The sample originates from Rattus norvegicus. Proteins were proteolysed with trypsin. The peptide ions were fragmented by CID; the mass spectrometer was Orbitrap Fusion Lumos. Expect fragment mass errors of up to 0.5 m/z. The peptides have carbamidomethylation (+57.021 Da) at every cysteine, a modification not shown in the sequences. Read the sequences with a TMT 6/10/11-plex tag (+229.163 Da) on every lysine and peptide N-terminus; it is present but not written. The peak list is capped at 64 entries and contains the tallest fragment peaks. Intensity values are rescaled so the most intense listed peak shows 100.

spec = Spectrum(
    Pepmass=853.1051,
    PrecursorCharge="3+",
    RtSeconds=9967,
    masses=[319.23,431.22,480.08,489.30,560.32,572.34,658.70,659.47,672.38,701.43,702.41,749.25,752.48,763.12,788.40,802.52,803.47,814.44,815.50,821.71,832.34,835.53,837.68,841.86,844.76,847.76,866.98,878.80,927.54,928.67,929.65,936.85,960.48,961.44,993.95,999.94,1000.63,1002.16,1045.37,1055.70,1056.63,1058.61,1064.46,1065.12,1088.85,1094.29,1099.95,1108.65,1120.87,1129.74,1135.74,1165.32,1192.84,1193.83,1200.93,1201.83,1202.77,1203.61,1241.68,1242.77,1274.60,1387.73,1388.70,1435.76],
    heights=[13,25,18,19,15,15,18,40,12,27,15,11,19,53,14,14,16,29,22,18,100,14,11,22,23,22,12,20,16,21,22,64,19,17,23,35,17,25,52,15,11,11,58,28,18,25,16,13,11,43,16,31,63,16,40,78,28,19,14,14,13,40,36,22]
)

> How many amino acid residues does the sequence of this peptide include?
Residues: 22.

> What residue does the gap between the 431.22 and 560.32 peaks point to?
The peaks are 129.10 apart, matching glutamate (E) with residue mass 129.04.

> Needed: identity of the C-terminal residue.
Arginine [R].

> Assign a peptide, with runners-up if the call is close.
1) AAAEELLQGEASAERLEEAANR (secure)

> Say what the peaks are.
431.22 → y4
560.32 → y5
572.34 → b4
658.70 → y12^2+
672.38 → y6-NH3
701.43 → b5
702.41 → b5 isotope
802.52 → y7
814.44 → b6
878.80 → b15^2+
927.54 → b7
993.95 → y18^2+
999.94 → b17^2+
1064.46 → b18^2+
1099.95 → b19^2+
1241.68 → b10